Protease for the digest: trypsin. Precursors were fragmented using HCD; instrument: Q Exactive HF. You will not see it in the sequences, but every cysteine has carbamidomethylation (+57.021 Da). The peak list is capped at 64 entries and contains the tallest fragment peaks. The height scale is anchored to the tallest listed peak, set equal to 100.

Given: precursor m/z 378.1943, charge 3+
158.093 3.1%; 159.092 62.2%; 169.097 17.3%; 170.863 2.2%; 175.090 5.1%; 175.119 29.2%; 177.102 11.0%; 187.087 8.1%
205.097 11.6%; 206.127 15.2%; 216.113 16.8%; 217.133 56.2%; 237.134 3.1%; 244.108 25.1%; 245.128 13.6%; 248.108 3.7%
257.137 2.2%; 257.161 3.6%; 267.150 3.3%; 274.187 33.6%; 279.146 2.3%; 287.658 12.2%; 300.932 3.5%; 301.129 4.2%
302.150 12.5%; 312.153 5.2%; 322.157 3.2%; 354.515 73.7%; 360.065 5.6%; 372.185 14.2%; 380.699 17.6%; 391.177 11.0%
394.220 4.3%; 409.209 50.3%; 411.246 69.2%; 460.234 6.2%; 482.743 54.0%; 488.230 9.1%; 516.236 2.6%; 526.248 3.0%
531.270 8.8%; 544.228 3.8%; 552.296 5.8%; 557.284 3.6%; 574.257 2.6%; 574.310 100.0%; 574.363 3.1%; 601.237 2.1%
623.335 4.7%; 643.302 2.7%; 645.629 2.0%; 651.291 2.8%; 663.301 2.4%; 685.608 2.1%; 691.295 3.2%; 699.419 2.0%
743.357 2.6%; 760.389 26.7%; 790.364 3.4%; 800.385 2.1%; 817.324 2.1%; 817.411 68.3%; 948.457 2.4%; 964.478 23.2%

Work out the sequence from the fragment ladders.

The precursor has m/z 378.1943 and charge 3+, which gives a neutral mass of 1131.561 Da.

Reading from the C-terminal end, the y series starts at water plus a proton (19.018):
y1 175.119: +156.101 = R
y2 274.187: +99.068 = V
y3 411.246: +137.059 = H
y4 574.310: +163.064 = Y
y5 760.389: +186.079 = W
y6 817.411: +57.022 = G
y7 964.478: +147.067 = F
Mass difference, last y ion to MH+: 168.09 = possibly A + P (order not shown)

Together the steps give {168.09}FGWYHVR, with each open stretch written as its mass.

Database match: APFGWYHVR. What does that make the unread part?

168.09 = AP (calculated 168.090)
Peptide mass: 1131.561 Da (calculated).

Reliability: 99%
Ion assignments: y1-NH3+ = 158.093, imm W = 159.092, b2+ = 169.097, y1+ = 175.119, int(FG-CO) = 177.102, int(FG) = 205.097, y3++ = 206.127, int(GW-CO) = 216.113, int(PF-CO) = 217.133, int(HV) = 237.134, int(GW) = 244.108, int(PF) = 245.128, y2-NH3+ = 257.161, y2+ = 274.187, y4-NH3++ = 279.146, y4++ = 287.658, int(YH) = 301.129, int(PFG) = 302.150, y8+++ = 354.515, y5++ = 380.699, int(FGW) = 391.177, y3-NH3+ = 394.220, y6++ = 409.209, y3+ = 411.246, y7++ = 482.743, int(PFGW) = 488.230, y8++ = 531.270, int(GWYH) = 544.228, y4-NH3+ = 557.284, y4+ = 574.310, int(PFGWY) = 651.291, y5-NH3+ = 743.357, y5+ = 760.389, y6-NH3+ = 800.385, y6+ = 817.411, y7+ = 964.478